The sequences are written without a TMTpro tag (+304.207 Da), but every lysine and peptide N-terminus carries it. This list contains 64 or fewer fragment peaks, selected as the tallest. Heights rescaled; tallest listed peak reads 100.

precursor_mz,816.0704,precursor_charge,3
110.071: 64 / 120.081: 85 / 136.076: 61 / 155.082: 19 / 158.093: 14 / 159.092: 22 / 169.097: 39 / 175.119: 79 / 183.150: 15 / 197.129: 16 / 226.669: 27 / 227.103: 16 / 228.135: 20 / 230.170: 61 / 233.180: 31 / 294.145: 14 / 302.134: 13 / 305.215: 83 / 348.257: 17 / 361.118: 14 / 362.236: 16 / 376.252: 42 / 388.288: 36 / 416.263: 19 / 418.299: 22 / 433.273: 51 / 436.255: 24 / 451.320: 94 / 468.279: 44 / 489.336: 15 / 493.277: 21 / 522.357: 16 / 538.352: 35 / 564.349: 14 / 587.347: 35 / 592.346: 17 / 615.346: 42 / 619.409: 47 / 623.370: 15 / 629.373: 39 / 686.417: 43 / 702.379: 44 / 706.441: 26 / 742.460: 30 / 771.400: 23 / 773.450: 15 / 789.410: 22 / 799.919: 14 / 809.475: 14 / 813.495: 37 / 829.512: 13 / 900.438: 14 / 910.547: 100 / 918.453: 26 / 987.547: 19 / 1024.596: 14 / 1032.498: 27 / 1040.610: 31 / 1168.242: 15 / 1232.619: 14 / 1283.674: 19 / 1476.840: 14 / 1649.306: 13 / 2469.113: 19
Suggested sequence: YFSSENMDGSNPALNVLQR [99%]
Calculated mass: 2445.1919 Da | Bonds covered: 14 of 18 | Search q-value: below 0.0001 | Protein: E3 ubiquitin-protein ligase TRIP12 (TRIP12, Q14669) | Organism: Homo sapiens | Order taken from the database: D8-S10, N15-V16, L17-Q18
Explained peaks: 910.547 [y8]; 120.081 [immonium F]; 305.215 [whole tag]; 175.119 [y1]; 136.076 [immonium Y]; 468.279 [b1]; 702.379 [b3]; 615.346 [b2]; 629.373 [y5]; 813.495 [y7]; 587.347 [a2]; 742.460 [y6]; 1032.498 [b6]; 918.453 [b5]; 771.400 [b4-H2O]; 789.410 [b4]; 416.263 [y3]; 1283.674 [y12]; 361.118 [internal-NMD]; 1024.596 [y9]; 158.093 [y1-NH3]; 900.438 [b5-H2O]

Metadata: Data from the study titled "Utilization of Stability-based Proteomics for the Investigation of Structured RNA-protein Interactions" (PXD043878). This sample is of Homo sapiens origin. Experimental condition: strain: LNCaP; material: nuclear lysate. Peptides were generated by digestion with trypsin. Instrument and fragmentation method: Orbitrap Exploris 480, HCD.